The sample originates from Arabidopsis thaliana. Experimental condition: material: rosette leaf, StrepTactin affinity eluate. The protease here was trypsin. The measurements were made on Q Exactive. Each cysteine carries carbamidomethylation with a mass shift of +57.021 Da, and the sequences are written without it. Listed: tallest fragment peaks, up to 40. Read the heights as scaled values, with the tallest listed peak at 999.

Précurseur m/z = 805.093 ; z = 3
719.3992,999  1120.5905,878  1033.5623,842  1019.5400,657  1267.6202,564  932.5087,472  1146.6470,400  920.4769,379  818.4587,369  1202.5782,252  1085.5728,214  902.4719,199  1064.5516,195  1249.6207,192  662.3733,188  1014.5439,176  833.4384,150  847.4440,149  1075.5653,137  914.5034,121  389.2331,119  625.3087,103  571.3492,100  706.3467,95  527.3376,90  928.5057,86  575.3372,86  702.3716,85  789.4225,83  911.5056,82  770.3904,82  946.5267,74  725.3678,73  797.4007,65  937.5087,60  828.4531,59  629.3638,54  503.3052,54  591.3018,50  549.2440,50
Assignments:
y5	575.3372
y6 +S	662.3733
y7 +G	719.3992
y8 +V	818.4587
y9 +N	932.5087
y10 +S	1019.5400
y11 +T	1120.5905
y12 +M[+15.9949]	1267.6202
b6	706.3467
b8 +TL	920.4769
b9 +L	1033.5623
b10 +I	1146.6470
y7-NH3	702.3716
y9-H2O	914.5034
y12-H2O	1249.6207
y12-H2O 2+	625.3087
b8-H2O	902.4719
Candidate peptides: {"TVDFKN[+0.9840]TLLIM[+15.9949]TSNVGSSVIEK": "90%"}
Measured neutral mass: 2412.257 Da